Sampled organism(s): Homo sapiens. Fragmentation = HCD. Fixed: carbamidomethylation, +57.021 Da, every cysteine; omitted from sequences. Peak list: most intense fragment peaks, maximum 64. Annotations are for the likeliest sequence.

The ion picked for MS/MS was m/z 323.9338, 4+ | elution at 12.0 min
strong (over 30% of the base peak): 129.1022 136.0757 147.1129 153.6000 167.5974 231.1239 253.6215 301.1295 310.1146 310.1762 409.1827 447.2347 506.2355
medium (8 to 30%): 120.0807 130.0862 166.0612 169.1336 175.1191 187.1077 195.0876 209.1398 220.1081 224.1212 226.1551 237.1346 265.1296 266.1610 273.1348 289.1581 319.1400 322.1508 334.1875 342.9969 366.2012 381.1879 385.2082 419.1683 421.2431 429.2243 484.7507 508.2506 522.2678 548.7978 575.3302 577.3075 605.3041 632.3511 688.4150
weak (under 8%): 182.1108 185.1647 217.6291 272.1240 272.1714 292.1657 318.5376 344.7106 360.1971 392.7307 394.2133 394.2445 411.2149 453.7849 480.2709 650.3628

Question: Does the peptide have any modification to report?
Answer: No, none to report.

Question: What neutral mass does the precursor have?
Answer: It is 1291.706 Da, since (m/z − 1.00728) × 4 gives that value.

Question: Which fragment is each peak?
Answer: {"147.11": "y1", "310.18": "y2", "447.23": "y3", "224.12": "y3++", "575.33": "y4", "688.42": "y5", "344.71": "y5++", "394.24": "y6++", "480.27": "y8++", "548.80": "y9++", "366.20": "y9+++", "334.19": "b3", "167.60": "b3++", "506.24": "b5", "253.62": "b5++", "605.30": "b6", "129.10": "y1-H2O", "130.09": "y1-NH3", "292.17": "y2-H2O", "429.22": "y3-H2O", "169.13": "a2", "577.31": "a6", "272.12": "internal GDV", "310.11": "internal HGD", "385.21": "internal GDVI", "409.18": "internal VHGD", "136.08": "immonium Y"}

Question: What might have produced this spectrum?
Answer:
#1 PVHGDVIKHYK (confidence 99%)

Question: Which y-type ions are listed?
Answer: y1, y2, y3, y4, y5, y6, y8 and y9.